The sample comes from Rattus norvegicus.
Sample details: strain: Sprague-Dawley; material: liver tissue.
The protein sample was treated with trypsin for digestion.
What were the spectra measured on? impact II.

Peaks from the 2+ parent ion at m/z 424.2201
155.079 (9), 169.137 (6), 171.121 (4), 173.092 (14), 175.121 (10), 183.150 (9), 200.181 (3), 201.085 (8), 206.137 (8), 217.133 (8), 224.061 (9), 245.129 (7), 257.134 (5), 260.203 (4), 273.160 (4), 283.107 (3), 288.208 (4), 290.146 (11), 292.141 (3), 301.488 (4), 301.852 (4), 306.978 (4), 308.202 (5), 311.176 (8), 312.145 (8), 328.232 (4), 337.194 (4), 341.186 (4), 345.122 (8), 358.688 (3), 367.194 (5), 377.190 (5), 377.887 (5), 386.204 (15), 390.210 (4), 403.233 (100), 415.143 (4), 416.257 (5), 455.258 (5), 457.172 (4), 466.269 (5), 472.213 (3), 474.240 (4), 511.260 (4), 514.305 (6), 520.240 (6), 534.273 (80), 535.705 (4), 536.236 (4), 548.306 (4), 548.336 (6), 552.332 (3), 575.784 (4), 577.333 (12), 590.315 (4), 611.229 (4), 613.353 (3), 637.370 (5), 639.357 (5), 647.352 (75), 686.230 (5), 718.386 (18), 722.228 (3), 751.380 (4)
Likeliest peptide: EALMLDR
Assignment confidence: near certain, 99%
Molecular formula: C35H62N10O12S
Monoisotopic mass: 846.4269 Da
Precursor error: -1.5 ppm
Matched intensity: 55%
Bond coverage: 6 of 6
Protein match: Phosphoglucomutase-1 (Pgm1, P38652)
Protein positions: 446-452
Measured neutral mass: 846.426 Da
Ion assignments: y3 403.233, y4 534.273, y5 647.352, y6 718.386, y3-NH3 386.204, a2 173.092, y2 290.146, y1 175.121, b2 201.085, int. LM 245.129